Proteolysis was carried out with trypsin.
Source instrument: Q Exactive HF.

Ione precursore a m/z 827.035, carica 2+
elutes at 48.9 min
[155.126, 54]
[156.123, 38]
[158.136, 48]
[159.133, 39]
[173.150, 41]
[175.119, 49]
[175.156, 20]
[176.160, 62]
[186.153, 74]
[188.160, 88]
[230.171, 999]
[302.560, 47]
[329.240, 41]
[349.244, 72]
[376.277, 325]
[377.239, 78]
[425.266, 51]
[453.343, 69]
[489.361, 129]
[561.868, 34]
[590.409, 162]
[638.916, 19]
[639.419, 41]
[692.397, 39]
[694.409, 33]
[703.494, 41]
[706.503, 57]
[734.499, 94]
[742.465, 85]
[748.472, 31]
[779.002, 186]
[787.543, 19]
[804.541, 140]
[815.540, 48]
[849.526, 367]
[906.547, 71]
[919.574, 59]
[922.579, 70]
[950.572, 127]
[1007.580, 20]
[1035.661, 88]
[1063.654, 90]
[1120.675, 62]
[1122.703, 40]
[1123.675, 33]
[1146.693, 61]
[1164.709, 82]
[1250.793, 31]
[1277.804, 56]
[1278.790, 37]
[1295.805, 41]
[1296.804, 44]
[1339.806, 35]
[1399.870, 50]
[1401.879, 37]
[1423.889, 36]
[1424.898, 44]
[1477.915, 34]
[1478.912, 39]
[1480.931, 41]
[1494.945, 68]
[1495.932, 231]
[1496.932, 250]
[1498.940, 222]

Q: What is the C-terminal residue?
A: Lysine, i.e. K.

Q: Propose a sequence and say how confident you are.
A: (tmt)-FK(tmt)DTITLK(tmt)
Chance of being right: 99%

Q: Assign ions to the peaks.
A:
mz,ion
230.171,whole tag
849.526,b3
376.277,y1
590.409,y3
804.541,y5
489.361,y2
950.572,b4
734.499,b2
1063.654,b5
1035.661,a5
1164.709,b6
377.239,b1
349.244,a1
922.579,a4
1146.693,b6-H2O
919.574,y6
706.503,a2
703.494,y4
638.916,y7^2+

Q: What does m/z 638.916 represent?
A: It is y7^2+ at m/z 638.916: the last 7 residues (KDTITLK), charge 2+.

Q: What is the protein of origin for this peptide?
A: Titin (Ttn, A2ASS6), residues 23256 to 23263.